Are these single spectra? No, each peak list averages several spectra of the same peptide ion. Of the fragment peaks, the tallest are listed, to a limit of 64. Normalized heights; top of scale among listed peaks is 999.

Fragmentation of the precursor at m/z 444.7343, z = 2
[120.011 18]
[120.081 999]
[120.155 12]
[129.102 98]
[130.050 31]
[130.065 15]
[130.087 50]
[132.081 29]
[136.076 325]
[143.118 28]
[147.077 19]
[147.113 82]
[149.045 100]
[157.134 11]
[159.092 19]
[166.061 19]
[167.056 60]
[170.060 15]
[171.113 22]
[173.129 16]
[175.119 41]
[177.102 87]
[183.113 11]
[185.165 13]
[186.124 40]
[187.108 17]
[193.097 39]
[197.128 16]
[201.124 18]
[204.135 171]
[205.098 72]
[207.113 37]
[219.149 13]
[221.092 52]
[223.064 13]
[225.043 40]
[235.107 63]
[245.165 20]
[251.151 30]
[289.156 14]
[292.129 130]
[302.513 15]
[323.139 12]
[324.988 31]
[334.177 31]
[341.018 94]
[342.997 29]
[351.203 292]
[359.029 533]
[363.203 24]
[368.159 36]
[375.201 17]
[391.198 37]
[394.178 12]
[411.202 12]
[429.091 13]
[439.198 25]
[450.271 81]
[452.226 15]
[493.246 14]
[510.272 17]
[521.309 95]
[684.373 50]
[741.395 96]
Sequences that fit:
1. FGYAVFGK, 99%
Mods: none | Elemental formula: C45H61N9O10 | Calculated mass: 887.4541 Da | Matched intensity: 69% | Protein: Peptidyl-prolyl cis-trans isomerase A (ppiA, P0AFL3) | Position in protein: 144-151 | Organism: Escherichia coli | Stretches of unproven order: none
Assigned peaks: imm F 120.081, y1-H2O 129.102, y1-NH3 130.087, imm Y 136.076, int. AV-CO 143.118, y1 147.113, int. AV 171.113, a2 177.102, y2-H2O 186.124, y2-NH3 187.108, int. GY-CO 193.097, y2 204.135, b2 205.098, int. YA-CO 207.113, int. GY 221.092, int. YA 235.107, int. GYA 292.129, y3-NH3 334.177, y3 351.203, b3 368.159, int. AVFG 375.201, int. GYAV 391.198, a4 411.202, b4 439.198, y4 450.271, y5 521.309, y6 684.373, y7 741.395

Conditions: The sample is from Escherichia coli. The technique used to fragment the peptides was HCD.